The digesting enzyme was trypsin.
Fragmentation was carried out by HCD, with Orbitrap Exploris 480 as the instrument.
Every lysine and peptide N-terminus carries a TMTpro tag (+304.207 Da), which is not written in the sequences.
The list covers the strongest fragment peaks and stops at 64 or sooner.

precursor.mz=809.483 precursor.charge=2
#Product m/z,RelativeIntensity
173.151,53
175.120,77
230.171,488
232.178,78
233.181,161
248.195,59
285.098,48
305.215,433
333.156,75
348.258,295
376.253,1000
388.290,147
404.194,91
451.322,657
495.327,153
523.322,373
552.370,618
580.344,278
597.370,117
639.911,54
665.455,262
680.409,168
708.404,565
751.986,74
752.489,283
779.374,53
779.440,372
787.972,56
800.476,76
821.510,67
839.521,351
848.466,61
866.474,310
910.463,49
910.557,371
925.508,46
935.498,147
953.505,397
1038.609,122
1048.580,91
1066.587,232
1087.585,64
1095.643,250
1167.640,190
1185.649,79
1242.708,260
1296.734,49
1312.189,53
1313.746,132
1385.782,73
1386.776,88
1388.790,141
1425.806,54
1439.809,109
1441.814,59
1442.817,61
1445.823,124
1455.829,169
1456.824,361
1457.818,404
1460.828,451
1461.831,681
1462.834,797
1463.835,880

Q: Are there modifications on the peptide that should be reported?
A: Modifications to report: none.

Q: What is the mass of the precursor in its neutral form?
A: The value is 1616.951 Da, the product of (m/z − 1.00728) and 2.

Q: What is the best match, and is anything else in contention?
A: AFGQASSLTK (prob. 99%)

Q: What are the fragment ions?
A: 376.25 is b1; 451.32 is y1; 552.37 is y2; 708.40 is b4; 305.22 is intact tag; 953.51 is b7; 523.32 is b2; 779.44 is b5; 910.56 is y6; 839.52 is y5; 866.47 is b6; 348.26 is a1; 752.49 is y4; 580.34 is b3; 665.46 is y3; 1242.71 is y9; 1095.64 is y8; 1066.59 is b8; 1167.64 is b9; 680.41 is a4; 495.33 is a2; 935.50 is b7-18; 1038.61 is y7; 404.19 is int FGQA; 1048.58 is b8-18; 800.48 is precursor-18(2+); 333.16 is int FGQ; 821.51 is y5-18; 848.47 is b6-18; 925.51 is a7